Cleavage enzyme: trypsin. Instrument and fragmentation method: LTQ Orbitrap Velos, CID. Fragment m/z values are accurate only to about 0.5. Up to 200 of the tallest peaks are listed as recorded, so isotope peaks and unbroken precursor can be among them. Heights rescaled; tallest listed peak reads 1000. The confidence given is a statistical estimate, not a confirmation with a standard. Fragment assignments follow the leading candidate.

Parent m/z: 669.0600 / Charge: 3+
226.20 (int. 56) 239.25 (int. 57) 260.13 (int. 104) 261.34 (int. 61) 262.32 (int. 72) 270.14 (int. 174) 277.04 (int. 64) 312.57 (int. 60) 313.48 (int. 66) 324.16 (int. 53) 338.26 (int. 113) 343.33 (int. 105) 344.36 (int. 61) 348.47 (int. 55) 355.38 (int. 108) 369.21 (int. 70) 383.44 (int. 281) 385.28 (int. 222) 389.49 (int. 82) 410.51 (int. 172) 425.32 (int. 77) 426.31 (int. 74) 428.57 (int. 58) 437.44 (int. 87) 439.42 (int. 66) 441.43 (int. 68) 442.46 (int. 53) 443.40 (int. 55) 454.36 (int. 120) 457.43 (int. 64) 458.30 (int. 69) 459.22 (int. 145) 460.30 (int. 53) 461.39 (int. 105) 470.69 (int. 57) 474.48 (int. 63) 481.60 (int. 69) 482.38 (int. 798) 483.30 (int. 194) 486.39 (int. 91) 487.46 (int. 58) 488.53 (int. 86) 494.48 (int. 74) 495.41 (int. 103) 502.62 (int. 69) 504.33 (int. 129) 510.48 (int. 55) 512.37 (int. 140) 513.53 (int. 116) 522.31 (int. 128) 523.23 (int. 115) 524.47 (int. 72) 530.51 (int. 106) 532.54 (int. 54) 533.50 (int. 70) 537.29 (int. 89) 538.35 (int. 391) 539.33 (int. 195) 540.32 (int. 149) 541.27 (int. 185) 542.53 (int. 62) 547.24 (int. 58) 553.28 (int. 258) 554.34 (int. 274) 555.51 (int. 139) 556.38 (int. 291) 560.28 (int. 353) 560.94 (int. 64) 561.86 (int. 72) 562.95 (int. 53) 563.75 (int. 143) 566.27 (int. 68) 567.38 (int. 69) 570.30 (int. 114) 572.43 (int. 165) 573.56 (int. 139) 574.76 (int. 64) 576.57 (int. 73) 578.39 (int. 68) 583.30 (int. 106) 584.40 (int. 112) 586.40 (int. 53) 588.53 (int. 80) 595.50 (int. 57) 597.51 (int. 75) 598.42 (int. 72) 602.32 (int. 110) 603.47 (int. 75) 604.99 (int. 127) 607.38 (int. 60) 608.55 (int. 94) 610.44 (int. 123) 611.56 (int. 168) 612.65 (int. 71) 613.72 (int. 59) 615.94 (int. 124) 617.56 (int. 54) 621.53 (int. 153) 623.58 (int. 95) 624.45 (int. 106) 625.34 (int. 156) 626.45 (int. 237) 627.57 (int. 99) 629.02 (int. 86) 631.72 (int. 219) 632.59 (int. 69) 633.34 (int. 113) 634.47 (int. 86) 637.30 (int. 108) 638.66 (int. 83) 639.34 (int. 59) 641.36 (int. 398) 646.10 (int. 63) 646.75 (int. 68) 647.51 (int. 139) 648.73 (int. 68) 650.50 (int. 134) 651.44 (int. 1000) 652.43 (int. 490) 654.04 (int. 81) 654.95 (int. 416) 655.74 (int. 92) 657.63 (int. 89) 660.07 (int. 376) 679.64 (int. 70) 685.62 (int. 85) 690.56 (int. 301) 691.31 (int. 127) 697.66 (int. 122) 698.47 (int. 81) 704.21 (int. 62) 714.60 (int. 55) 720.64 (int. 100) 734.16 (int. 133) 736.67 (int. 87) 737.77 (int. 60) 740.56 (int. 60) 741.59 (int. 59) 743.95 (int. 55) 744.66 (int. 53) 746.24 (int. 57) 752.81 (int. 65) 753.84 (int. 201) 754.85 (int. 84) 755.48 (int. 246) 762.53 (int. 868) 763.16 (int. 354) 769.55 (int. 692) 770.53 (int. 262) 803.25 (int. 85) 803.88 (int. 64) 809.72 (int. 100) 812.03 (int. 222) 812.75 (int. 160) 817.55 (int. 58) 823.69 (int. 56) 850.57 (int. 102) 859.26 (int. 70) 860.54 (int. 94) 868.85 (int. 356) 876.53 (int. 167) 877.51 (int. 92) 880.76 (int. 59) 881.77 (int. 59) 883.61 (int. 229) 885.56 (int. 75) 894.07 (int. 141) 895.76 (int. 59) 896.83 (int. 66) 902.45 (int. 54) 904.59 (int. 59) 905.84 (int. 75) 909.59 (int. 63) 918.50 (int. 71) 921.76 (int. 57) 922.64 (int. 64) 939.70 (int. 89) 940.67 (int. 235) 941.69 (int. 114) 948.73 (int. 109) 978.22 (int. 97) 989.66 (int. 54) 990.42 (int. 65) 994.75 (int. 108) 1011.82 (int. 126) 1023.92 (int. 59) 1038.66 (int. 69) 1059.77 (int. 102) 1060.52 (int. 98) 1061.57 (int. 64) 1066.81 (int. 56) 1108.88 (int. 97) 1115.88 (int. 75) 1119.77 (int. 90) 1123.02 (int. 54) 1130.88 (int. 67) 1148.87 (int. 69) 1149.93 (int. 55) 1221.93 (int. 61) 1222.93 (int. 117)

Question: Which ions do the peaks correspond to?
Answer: y16 2+ at 762.53, b5 at 482.38, y7 at 769.55, y13 2+ at 654.95, y18 2+ at 868.85, y14 2+ at 690.56, y7 M+1 at 770.53, b7 at 626.45, y9 at 940.67, y8 at 883.61, y17 2+ at 812.03, b5 M+1 at 483.30, y15 2+ at 734.16, y9 M+1 at 941.69, b11 at 994.75, b7 M+1 at 627.57, y9-H2O at 922.64

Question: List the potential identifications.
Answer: GLVLVGSAPTVAGNPVALELK
P(correct): 99%

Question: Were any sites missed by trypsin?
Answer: None were missed.